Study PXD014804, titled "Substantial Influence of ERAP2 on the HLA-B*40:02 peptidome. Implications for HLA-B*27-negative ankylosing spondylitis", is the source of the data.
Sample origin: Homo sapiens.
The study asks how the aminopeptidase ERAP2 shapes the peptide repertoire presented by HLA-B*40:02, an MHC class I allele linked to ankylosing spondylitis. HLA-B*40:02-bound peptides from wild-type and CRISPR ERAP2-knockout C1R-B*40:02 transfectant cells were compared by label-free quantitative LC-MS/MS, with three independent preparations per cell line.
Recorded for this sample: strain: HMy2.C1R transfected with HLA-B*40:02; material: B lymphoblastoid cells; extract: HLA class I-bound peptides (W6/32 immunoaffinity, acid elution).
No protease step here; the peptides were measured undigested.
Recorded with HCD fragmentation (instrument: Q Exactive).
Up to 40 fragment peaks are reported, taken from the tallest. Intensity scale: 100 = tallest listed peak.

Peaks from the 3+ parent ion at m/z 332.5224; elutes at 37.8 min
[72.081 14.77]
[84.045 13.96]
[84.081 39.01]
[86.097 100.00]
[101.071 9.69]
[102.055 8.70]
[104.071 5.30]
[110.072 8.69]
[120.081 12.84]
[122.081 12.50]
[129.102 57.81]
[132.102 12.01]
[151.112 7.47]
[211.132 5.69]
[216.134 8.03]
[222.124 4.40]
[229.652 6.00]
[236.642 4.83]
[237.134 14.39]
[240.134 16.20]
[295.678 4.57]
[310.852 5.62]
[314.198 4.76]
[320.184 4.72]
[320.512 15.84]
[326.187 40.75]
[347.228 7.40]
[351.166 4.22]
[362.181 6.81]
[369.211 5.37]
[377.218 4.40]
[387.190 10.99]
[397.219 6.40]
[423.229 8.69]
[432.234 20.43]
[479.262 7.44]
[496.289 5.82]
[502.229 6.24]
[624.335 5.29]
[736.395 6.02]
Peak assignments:
132.102 y1
397.219 y3
496.289 y4
387.190 b3
736.395 b6
479.262 y4-17
240.134 b2-18
72.081 Imm-V
84.045 Imm-E-18
84.081 Imm-K-17
86.097 Imm-L/I
101.071 Imm-Q
102.055 Imm-E
110.072 Imm-H
Possible sequences:
* KEEIVHQL [0.99]
Modified residues: none
Molecular formula: C44H74N12O14
Calculated monoisotopic mass: 994.5447 Da
Error: +0.6 ppm
Bonds covered: 5 of 7
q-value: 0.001
Protein: Adenylate kinase isoenzyme 6 (AK6, Q9Y3D8)
Residues: 137-144
Observed mass: 994.545 Da
Residues whose order the peaks leave open: K1-E3